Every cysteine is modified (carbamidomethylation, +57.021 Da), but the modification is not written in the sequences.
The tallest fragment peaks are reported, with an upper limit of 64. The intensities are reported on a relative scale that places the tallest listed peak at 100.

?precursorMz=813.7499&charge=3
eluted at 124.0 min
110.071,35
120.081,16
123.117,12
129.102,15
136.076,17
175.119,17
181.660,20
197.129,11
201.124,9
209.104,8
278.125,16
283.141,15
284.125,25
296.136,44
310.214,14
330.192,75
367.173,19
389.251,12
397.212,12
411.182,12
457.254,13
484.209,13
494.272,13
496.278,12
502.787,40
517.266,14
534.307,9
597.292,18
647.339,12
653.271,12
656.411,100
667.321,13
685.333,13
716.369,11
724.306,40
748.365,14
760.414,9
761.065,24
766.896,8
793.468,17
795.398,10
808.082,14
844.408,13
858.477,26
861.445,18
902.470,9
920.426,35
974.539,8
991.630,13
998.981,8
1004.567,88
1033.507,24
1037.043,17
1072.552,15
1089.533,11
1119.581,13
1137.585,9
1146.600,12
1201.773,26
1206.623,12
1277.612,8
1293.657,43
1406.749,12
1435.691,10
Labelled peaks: 110.071: immonium H, 175.119: y1, 197.129: internal PV, 201.124: internal LS, 209.104: internal AH, 278.125: b3-H2O, 284.125: internal DAP, 296.136: b3, 310.214: internal PVL, 367.173: b4, 389.251: y3, 411.182: b9^2, 494.272: y9-NH3^2, 502.787: y9^2, 517.266: b11^2, 647.339: y12^2, 653.271: b7, 656.411: y6, 724.306: b8, 760.414: y14^2, 761.065: y22^3, 793.468: y7, 808.082: precursor-NH3^3, 858.477: y16^2, 920.426: b10, 1004.567: y9, 1033.507: b11, 1037.043: y20^2, 1072.552: y21^2, 1119.581: y10, 1146.600: b12, 1206.623: y11, 1293.657: y12, 1406.749: y13, 1435.691: b15
Call: SAHAGNDAPVLLSSDPNHPAVITR (99%)
Monoisotopic mass: 2438.2302 Da; Precursor error: -1.0 ppm; Bonds covered: 16 of 23; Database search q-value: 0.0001; Source protein: Nucleoside triphosphate pyrophosphohydrolase (mazG, P96379); Observed mass: 2438.228 Da

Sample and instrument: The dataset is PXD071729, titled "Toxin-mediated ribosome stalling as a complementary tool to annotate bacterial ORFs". The analysed material came from Mycobacterium tuberculosis H37Rv. Cleavage enzyme: trypsin. Mass spectrometer: Orbitrap Eclipse.